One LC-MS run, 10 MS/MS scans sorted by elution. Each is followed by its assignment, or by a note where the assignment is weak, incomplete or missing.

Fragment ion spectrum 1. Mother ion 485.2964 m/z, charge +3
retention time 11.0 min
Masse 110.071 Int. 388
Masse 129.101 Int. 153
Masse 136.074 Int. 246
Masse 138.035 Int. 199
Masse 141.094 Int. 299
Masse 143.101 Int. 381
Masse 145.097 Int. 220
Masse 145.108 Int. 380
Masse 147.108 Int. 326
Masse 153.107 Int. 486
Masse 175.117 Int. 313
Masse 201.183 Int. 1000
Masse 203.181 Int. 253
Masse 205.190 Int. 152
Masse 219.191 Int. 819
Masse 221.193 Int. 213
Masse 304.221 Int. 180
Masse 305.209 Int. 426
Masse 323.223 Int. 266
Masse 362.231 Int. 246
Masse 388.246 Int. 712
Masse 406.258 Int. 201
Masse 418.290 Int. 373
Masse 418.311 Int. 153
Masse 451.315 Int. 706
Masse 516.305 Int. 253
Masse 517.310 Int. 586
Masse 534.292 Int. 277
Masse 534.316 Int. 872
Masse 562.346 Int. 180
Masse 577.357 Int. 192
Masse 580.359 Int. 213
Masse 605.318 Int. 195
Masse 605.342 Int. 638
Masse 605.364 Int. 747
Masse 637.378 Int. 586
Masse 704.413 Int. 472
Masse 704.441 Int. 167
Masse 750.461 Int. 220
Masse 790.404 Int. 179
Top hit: [+304.2054]-TQAVLGEK[+304.2054] 99%
Explained intensity: 29% | Neutral mass: 1452.867 Da
Fragment annotation:
tag ion	305.209
b1	406.258
y1	451.315
b2-H2O	516.305
b2	534.316
y2-H2O	562.346
a3	577.357
y2	580.359
y3	637.378
b4	704.413
y4	750.461

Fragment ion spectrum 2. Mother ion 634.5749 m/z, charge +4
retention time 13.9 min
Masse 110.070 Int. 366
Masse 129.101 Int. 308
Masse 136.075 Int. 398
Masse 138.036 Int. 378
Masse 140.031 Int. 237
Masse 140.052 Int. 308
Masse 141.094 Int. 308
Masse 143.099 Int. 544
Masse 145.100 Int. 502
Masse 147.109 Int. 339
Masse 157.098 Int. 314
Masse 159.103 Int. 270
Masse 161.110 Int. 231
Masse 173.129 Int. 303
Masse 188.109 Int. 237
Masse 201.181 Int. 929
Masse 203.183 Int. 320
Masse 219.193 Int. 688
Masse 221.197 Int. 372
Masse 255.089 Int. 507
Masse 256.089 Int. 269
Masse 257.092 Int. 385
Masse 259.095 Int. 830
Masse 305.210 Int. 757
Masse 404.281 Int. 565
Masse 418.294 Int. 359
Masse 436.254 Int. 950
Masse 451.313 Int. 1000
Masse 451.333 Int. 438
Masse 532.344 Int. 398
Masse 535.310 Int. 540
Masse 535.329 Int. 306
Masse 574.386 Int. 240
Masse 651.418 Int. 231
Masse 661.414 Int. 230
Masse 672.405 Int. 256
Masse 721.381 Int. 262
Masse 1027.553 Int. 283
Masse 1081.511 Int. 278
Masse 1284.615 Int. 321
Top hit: [+304.2054]-MVGESADSVGATVGSGSSSNK[+304.2054] 90%
Explained intensity: 21% | Neutral mass: 2534.270 Da
Fragment annotation:
tag ion	305.210
b1	436.254
y1	451.313
b2	535.329
b4	721.381
b8	1081.511

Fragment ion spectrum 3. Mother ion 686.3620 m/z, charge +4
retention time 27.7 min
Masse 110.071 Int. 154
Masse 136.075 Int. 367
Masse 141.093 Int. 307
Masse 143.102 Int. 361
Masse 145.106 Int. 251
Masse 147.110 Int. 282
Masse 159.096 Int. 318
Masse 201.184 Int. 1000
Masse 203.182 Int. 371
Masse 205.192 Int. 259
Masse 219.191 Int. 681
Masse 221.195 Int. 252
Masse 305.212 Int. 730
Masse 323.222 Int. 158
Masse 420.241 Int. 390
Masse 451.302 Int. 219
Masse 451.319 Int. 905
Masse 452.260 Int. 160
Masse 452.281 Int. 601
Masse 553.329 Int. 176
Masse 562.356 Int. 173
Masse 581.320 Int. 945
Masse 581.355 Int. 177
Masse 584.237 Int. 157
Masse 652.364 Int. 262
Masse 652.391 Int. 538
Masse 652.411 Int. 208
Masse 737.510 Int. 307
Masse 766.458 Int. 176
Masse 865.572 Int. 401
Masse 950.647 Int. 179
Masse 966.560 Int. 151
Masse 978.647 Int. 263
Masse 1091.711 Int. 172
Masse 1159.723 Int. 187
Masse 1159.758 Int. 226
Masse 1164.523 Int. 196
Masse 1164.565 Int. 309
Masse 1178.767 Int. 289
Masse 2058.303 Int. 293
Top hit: [+304.2054]-FEPNQEDLILQGDSSISNK[+304.2054] 90%
Explained intensity: 31% | Neutral mass: 2741.419 Da
Fragment annotation:
tag ion	305.212
y1	451.319
b1	452.281
a2	553.329
b2	581.320
y3	652.391
b7	1164.565

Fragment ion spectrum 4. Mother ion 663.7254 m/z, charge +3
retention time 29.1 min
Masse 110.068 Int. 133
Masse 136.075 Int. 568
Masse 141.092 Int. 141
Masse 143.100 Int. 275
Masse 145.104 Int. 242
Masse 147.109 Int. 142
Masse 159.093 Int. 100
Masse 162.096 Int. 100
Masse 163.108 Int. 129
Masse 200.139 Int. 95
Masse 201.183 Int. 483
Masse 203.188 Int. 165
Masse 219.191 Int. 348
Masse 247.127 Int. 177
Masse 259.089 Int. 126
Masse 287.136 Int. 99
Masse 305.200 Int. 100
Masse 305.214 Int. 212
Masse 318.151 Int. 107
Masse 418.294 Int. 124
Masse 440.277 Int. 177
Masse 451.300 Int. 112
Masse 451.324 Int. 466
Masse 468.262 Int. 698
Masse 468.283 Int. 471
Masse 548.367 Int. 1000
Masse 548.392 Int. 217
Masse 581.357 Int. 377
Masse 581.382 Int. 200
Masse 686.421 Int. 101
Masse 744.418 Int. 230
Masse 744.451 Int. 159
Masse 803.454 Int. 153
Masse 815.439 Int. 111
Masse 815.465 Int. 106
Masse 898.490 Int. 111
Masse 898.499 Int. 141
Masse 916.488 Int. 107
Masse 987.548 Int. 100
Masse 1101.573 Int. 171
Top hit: [+304.2054]-YIYATANINLPK[+304.2054] 99%
Explained intensity: 45% | Neutral mass: 1988.154 Da
Fragment annotation:
Imm-Y	136.075
TAN internal	287.136
tag ion	305.214
a1	440.277
y1	451.324
b1	468.283
y2	548.367
b2	581.357
b3	744.418
b4	815.465
b5-H2O	898.499
b6	987.548
b7	1101.573

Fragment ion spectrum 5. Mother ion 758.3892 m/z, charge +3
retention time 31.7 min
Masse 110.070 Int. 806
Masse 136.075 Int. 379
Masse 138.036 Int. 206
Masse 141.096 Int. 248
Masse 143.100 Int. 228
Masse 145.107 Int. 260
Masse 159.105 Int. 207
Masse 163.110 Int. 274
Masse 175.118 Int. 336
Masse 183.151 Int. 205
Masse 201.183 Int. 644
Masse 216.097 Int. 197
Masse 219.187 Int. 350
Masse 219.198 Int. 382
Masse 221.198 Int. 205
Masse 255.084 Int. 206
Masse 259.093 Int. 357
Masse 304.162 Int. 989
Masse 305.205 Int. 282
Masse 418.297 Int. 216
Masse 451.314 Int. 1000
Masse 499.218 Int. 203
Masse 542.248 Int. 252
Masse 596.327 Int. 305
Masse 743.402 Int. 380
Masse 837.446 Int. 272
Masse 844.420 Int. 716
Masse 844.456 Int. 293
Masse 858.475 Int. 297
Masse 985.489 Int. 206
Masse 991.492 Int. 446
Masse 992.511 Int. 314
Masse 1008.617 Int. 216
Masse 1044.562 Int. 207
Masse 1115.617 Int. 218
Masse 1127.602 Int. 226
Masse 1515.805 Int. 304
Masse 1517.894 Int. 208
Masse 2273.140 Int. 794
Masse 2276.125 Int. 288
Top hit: [+304.2054]-GYAFLSTTHFGGLTPDER 90%
Explained intensity: 42% | Taxon: Arachis hypogaea | Neutral mass: 2272.146 Da
Fragment annotation:
Imm-H	110.070
Imm-Y	136.075
y1	175.118
y2	304.162
y4-NH3	499.218
b3	596.327
b4	743.402
y8	844.420
b16(2+)	985.489
y9	991.492
b7	1044.562
b8-H2O	1127.602
precursor	2273.140

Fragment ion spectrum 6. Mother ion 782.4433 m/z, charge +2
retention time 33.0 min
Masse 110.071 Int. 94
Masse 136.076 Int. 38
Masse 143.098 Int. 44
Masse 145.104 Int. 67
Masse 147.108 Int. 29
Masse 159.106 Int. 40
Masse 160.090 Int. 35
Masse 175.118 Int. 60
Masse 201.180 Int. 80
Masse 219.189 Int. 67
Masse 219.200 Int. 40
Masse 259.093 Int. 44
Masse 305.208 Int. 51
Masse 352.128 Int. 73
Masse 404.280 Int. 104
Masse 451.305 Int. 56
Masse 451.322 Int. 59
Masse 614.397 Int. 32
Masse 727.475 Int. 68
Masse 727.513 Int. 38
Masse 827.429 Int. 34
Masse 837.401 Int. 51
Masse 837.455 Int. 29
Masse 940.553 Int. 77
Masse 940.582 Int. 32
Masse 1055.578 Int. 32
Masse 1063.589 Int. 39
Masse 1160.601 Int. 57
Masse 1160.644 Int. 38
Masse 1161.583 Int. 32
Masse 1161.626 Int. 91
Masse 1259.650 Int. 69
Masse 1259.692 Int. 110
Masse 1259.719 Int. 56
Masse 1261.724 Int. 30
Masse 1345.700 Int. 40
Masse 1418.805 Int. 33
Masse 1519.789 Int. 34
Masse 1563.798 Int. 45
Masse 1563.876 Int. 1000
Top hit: [+304.2054]-VSC[+57.0215]ADILALAAR 55%; [+304.2054]-VSC[+57.0215]ADILAIAAR 30%
Neutral mass: 1562.872 Da
Fragment annotation for the leading candidate:
y1	175.118
b1	404.280
y6	614.397
y7	727.475
b5	837.401
y10-H2O	1055.578
b7	1063.589
y11	1160.601
precursor	1563.876

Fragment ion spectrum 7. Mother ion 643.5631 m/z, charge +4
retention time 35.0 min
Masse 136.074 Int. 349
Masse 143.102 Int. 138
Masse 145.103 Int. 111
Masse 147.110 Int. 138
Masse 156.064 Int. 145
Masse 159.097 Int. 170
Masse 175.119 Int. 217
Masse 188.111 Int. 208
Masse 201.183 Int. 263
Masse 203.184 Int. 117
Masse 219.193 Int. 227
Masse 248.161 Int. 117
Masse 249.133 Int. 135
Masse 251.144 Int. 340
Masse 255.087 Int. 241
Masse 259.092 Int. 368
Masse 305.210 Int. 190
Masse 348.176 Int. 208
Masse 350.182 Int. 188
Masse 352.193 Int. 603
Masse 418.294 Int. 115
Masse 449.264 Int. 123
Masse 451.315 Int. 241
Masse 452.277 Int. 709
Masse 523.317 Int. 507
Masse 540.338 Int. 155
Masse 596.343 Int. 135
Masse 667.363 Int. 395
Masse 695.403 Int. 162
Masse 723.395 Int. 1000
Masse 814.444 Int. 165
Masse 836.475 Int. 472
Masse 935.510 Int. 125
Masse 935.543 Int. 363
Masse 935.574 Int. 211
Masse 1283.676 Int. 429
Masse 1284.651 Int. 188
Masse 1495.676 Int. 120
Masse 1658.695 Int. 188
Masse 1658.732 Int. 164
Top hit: [+304.2054]-SGFAFVYYEDERDAEEAIR 90%
Explained intensity: 16% | Taxon: Arachis hypogaea | Neutral mass: 2570.223 Da
Fragment annotation:
Imm-Y	136.074
y1	175.119
b2	449.264
b3	596.343
b4	667.363
b5	814.444
y12	1495.676
y13	1658.732

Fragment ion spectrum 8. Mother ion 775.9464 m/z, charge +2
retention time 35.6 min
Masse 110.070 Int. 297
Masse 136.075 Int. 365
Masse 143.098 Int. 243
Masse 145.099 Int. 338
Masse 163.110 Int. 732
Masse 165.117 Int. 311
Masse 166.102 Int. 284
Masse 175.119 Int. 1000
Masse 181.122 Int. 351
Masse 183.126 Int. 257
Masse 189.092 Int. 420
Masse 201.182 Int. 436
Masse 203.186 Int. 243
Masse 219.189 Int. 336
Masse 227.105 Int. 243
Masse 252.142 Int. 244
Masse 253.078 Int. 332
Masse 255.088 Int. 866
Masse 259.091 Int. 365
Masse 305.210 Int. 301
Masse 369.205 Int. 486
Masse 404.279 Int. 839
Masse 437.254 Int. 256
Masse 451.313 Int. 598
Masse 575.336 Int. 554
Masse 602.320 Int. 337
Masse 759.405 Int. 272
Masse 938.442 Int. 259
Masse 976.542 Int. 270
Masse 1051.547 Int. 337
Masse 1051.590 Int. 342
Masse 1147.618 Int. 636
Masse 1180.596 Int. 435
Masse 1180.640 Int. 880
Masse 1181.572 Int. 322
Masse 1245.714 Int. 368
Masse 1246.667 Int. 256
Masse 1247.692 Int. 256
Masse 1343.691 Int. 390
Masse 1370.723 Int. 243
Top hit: [+304.2054]-VSVGTLDWITR 90%
Explained intensity: 19% | Neutral mass: 1549.878 Da
Fragment annotation:
y1	175.119
b1	404.279
y4	575.336
y10	1147.618

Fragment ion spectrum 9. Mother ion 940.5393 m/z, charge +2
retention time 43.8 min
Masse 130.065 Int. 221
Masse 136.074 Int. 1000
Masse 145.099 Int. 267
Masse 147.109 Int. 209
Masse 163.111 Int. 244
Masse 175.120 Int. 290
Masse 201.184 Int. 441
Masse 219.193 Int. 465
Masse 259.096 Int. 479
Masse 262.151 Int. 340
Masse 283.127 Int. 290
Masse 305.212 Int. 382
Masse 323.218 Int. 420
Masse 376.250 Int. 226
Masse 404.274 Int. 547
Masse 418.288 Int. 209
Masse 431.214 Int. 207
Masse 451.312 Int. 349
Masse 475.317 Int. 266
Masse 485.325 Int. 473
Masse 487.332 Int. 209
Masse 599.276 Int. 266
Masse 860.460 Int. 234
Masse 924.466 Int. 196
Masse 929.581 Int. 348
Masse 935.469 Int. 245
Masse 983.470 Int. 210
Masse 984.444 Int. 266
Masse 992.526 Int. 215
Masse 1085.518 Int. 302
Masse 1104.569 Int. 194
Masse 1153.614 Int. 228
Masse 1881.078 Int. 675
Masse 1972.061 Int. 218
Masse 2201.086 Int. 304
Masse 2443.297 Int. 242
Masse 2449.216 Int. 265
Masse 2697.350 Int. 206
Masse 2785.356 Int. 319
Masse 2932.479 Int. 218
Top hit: [+304.2054]-AVTEAFVMLYK[+304.2054] 90%
Explained intensity: 19% | Neutral mass: 1879.064 Da
Fragment annotation:
Imm-Y	136.074
tag ion	305.212
b1	376.250
y1	451.312
b2	475.317
b8	1153.614

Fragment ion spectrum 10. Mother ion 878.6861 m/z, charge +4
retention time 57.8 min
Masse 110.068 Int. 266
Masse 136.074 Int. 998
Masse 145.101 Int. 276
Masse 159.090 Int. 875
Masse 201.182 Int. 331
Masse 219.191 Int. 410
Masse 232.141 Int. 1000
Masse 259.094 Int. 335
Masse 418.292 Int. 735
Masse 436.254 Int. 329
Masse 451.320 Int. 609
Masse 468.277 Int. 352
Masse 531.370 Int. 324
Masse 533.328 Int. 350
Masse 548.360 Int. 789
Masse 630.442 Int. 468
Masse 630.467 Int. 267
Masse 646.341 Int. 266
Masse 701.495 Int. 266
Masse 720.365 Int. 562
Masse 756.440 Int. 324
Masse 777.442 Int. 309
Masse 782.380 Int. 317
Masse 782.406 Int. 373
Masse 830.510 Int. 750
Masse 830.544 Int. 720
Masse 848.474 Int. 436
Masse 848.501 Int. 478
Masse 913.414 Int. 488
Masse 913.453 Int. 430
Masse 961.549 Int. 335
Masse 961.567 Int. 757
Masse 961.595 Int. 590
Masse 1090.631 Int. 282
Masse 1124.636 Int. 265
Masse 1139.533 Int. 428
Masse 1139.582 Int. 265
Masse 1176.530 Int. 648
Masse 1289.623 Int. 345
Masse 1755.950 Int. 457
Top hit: [+304.2054]-YQADMPEWESEGGIGQFLWQVSSMK[+304.2054] 60%
Neutral mass: 3510.715 Da
Fragment annotation:
Imm-Y	136.074
Imm-W	159.090
y1	451.320
b1	468.277
b4	782.406
b5	913.453
b7	1139.533

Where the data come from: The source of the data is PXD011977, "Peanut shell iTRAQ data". The sample comes from Arachis hypogaea. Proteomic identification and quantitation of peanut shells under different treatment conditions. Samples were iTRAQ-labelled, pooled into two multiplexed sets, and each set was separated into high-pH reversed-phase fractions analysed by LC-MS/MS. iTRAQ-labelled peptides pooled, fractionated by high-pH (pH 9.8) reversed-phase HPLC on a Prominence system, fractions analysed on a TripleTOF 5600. Recorded for this sample: run type: fraction series; material: shell; extract: high-pH reversed-phase peptide fraction; itraq channels: mixed treatment conditions. Proteins were subjected to digestion with trypsin. Measured on TripleTOF 5600.